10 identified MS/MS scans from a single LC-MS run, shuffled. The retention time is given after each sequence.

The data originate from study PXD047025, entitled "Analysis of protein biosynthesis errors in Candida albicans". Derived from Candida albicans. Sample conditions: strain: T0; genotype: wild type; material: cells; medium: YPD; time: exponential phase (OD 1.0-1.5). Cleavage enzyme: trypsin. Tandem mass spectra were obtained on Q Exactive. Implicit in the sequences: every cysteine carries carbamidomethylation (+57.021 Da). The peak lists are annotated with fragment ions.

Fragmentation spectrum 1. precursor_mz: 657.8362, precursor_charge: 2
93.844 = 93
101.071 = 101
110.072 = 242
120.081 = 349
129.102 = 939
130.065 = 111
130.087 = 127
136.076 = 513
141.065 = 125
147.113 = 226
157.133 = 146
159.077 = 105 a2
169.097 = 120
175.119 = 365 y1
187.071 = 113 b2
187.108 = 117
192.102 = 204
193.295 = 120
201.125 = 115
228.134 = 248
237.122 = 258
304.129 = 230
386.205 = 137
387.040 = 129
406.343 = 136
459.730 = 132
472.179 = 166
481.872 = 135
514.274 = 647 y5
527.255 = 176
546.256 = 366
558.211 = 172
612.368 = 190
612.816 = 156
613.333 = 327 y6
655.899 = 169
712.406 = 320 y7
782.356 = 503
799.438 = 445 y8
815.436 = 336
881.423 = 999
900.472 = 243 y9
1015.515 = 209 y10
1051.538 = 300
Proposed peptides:
1. GELDTSVVPNGAR (confidence 99%)
Recorded at 35.2 min

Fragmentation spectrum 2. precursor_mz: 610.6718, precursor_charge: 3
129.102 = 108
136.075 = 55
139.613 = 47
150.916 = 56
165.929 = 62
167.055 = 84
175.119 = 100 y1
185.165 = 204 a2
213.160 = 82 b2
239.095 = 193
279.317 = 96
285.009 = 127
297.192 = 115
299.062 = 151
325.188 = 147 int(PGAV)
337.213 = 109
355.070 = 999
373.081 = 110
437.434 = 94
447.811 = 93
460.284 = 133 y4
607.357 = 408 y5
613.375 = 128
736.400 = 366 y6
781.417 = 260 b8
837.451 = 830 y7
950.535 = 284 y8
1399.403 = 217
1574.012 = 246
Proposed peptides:
1. VIEVDPGAVLTEFSVVR (confidence 99%)
Recorded at 82.2 min

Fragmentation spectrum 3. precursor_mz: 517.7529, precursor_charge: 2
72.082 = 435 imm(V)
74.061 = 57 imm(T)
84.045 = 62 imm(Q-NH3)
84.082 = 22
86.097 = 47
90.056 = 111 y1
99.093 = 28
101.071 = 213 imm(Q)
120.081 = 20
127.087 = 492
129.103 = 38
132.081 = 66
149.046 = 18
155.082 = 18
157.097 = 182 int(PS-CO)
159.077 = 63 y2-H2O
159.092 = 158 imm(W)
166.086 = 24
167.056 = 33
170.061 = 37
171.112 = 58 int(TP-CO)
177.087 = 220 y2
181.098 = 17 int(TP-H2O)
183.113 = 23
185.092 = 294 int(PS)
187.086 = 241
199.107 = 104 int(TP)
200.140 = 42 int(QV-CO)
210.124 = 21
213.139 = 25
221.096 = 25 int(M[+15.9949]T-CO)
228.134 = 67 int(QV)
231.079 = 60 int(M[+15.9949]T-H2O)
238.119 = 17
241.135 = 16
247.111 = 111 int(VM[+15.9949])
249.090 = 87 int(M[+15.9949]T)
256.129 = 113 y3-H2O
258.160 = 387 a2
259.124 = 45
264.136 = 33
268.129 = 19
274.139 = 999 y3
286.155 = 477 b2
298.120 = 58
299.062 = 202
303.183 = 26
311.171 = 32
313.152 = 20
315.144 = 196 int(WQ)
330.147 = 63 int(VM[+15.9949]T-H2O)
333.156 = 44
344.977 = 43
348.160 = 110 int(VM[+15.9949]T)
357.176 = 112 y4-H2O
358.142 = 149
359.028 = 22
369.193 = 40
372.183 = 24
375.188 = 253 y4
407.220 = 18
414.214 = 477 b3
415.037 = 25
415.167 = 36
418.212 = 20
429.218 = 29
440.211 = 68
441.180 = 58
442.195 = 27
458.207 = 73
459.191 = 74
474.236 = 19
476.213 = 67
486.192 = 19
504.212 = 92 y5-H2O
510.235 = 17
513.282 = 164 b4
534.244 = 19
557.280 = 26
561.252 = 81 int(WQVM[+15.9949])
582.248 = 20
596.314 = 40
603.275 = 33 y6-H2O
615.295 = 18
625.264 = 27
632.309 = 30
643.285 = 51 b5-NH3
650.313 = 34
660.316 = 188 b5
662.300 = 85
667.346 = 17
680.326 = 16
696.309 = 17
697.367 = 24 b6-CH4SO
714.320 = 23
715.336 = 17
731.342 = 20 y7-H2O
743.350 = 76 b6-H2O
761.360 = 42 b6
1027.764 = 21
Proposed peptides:
1. VWQVM[+15.9949]TPSA (confidence 99%)
Recorded at 46.7 min

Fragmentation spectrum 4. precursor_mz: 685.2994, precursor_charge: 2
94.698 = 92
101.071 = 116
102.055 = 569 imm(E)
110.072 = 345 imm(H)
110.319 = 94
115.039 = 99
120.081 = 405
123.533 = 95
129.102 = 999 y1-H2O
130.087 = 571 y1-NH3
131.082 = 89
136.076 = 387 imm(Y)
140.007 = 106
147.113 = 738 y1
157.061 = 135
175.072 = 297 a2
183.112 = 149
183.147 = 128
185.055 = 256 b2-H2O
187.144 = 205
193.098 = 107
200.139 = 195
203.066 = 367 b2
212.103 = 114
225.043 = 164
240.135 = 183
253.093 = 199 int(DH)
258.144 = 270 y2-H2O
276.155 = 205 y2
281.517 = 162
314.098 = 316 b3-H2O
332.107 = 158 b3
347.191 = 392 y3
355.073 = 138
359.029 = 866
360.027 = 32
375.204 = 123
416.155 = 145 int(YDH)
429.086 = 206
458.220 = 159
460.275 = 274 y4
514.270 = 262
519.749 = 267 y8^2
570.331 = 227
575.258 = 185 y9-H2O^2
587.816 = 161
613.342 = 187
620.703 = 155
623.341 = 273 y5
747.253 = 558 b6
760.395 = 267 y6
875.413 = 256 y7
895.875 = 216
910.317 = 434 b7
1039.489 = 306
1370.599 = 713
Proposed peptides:
1. DSEYDHYLAEK (confidence 99%)
Recorded at 32.5 min

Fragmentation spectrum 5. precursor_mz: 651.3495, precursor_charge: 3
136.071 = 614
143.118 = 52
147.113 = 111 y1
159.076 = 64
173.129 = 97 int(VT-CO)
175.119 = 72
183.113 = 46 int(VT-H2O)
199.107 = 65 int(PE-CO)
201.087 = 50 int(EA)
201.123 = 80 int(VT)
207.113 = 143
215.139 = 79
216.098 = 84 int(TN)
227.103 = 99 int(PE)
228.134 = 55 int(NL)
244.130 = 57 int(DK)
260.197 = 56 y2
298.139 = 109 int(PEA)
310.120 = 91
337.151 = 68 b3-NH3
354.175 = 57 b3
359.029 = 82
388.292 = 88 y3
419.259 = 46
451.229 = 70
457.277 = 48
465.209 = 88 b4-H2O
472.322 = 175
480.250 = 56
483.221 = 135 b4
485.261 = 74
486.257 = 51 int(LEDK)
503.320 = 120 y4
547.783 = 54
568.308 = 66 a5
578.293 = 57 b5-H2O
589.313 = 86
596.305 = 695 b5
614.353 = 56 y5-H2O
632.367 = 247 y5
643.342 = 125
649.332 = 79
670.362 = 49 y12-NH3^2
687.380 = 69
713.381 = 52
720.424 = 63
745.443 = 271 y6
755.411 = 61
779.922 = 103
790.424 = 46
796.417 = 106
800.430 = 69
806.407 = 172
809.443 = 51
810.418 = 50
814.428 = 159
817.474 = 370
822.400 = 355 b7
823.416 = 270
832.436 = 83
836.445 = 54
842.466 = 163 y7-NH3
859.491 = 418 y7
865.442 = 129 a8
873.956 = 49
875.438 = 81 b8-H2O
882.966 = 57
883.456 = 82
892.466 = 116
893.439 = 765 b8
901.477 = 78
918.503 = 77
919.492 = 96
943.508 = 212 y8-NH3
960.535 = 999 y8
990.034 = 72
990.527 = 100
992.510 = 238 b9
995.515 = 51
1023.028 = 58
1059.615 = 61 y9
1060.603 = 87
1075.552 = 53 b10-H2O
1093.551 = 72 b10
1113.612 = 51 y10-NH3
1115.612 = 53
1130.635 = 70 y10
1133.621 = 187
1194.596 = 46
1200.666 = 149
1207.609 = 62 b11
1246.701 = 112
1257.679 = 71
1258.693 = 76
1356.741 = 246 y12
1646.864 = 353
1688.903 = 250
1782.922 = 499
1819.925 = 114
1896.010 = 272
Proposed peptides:
1. [-17.0265]-QNKELPEAVTNLEDKLK (confidence 99%)
Recorded at 59.9 min

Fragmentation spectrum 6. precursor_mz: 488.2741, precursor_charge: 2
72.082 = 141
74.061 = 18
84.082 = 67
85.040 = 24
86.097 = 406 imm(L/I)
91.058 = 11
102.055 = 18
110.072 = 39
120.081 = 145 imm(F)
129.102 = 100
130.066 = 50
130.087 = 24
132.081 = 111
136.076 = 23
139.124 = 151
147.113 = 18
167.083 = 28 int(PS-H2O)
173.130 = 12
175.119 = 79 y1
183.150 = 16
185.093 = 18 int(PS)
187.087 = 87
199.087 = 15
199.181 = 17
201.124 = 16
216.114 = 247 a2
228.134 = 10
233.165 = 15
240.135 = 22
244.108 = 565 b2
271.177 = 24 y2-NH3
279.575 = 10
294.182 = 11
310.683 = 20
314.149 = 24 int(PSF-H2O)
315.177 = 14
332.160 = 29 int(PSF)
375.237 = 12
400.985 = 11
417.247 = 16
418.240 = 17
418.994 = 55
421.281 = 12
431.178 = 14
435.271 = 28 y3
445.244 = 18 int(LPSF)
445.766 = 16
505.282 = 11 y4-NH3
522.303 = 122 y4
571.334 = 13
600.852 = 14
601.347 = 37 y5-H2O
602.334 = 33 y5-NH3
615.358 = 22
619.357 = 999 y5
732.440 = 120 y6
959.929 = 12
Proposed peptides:
1. GWLPSFIR (confidence 99%)
Recorded at 67.7 min

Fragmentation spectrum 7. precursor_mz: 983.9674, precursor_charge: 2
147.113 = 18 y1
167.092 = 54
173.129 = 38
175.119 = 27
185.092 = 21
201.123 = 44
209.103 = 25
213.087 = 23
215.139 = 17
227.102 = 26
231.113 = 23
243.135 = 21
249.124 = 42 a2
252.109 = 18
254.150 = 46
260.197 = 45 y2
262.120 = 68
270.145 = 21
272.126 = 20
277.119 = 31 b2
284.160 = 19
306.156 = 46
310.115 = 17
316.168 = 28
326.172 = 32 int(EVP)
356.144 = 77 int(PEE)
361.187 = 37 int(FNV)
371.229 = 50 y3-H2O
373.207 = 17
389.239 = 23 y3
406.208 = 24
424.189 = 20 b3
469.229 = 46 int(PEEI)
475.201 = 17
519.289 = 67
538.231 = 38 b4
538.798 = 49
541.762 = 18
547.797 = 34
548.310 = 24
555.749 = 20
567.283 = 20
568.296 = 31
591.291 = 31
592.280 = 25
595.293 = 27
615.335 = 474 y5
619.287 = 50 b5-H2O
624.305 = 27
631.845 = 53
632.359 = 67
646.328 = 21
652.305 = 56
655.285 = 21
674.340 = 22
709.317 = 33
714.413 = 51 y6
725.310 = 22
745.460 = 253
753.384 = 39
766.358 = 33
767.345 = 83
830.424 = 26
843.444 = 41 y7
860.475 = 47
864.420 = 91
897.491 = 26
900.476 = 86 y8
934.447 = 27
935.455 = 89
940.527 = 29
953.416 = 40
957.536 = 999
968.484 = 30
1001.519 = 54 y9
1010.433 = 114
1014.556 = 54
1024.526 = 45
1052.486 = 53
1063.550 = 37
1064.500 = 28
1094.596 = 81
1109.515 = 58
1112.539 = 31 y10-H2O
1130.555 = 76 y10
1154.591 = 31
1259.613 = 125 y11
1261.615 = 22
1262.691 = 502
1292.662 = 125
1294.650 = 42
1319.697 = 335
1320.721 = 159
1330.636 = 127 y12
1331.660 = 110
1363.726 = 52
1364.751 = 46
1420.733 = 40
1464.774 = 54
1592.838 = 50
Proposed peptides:
1. EFFNVAEETGEVPEEIK (confidence 99%)
Recorded at 65.3 min

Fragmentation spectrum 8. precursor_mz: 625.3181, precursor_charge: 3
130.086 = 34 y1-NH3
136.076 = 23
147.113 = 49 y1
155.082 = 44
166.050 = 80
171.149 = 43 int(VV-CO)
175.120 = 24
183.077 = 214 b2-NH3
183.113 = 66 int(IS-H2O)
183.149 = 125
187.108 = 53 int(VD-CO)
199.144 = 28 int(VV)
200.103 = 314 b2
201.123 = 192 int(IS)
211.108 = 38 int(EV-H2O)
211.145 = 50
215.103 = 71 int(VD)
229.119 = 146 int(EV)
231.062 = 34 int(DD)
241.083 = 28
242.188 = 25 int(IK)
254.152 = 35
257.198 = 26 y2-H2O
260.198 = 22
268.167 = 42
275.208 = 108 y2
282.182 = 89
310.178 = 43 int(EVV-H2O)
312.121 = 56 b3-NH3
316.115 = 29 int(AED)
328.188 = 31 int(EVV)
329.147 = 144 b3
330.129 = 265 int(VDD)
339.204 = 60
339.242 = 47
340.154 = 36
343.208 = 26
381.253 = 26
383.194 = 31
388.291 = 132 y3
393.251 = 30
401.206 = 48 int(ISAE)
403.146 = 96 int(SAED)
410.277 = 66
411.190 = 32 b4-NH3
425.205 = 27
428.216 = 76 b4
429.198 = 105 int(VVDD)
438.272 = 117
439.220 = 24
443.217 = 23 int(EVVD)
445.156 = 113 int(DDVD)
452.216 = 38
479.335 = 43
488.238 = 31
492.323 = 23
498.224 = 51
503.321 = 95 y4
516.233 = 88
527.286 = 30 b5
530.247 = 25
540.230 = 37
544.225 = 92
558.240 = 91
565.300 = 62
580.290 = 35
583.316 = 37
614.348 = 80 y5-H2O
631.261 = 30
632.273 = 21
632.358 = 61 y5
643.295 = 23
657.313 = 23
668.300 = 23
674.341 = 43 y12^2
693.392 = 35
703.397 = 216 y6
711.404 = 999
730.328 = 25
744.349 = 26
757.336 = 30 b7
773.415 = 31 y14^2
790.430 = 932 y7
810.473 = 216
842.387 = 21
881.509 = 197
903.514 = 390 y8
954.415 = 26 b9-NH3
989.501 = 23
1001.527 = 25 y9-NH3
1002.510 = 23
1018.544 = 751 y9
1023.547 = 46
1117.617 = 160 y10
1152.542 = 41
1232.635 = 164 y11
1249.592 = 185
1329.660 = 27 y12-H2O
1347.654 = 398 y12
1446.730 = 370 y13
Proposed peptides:
1. AQEVVDDVDISAEDIKK (confidence 99%)
Probable second peptide in the scan: VGPIAVPPGEAIK, 2+, precursor 624.37. Ions: 254.152 (b3); 260.198 (y2); 438.272 (b5); 711.404 (y7); 810.473 (y8); 881.509 (y9)
Recorded at 42.2 min

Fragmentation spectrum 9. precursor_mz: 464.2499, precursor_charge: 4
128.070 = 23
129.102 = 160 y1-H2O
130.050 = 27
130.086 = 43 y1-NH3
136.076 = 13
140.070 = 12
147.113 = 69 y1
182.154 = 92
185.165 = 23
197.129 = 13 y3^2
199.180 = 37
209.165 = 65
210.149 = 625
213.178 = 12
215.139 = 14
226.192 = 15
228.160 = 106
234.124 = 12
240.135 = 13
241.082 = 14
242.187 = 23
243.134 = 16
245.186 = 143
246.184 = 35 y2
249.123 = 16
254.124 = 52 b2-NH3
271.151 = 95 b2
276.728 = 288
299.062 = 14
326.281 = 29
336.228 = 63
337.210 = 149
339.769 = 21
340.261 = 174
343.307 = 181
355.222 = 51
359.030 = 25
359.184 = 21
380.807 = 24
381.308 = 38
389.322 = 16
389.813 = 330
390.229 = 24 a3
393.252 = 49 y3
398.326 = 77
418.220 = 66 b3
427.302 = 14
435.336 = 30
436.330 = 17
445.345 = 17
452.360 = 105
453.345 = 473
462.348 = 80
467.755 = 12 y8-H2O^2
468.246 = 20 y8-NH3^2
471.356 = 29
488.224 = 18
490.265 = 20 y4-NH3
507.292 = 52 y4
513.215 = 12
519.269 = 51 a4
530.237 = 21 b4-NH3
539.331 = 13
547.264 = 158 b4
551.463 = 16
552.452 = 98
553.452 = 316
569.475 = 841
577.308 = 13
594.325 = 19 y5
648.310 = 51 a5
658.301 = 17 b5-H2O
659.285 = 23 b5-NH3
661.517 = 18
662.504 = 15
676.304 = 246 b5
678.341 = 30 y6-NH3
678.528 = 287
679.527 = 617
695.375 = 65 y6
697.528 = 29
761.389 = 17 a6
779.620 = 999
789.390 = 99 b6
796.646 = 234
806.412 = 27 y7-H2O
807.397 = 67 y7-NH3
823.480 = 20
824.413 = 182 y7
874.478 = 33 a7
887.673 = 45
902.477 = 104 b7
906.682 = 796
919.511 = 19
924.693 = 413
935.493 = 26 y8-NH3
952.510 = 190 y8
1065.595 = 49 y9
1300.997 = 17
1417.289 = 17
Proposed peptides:
1. NRFEEIIKETSNFVK (confidence 99%)
Recorded at 62.9 min

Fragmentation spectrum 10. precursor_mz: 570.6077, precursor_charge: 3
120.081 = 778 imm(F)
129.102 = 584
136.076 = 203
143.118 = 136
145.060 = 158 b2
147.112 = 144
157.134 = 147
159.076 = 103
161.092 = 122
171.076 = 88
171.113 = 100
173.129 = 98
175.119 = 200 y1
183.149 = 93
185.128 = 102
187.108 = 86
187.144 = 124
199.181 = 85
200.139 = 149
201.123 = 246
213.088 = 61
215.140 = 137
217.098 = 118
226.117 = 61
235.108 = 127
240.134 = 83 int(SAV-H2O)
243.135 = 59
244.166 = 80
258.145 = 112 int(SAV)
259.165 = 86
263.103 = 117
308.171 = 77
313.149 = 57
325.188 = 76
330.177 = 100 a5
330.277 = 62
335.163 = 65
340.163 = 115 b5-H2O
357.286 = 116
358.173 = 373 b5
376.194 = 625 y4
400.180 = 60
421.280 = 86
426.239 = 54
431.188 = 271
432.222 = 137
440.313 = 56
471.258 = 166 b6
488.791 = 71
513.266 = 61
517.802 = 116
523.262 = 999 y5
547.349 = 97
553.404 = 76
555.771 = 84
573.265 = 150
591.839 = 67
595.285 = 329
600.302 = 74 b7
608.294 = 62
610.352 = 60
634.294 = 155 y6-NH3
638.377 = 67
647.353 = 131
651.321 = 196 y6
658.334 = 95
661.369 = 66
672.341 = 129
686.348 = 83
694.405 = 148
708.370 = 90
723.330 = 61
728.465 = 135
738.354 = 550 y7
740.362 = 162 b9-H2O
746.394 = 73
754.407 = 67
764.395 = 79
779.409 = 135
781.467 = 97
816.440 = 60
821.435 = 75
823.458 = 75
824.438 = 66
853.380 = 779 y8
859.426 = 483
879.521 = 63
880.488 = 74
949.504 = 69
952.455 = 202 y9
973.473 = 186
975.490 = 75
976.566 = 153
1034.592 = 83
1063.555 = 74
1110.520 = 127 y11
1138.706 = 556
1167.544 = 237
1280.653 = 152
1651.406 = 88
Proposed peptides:
1. SGAAAIESAVDSQFGSGR (confidence 99%)
Recorded at 54.7 min